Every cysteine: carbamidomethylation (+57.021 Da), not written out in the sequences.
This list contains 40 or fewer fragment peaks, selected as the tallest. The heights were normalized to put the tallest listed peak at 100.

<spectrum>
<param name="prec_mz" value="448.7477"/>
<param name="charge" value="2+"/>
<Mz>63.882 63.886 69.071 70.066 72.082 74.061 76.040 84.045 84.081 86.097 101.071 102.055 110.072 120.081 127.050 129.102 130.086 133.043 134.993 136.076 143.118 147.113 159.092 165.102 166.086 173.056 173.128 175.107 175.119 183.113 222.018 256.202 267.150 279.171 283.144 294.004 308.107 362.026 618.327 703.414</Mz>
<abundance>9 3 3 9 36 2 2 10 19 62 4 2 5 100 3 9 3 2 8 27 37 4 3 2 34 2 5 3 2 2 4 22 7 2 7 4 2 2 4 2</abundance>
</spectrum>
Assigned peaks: none
Best hit: no confident match

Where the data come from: Sample source (organism): Mus musculus. The sample: strain: NOD; material: pancreatic islets. Digestion enzyme: trypsin. Instrument = timsTOF. Charge deconvolution was applied to those fragments whose charge was readable.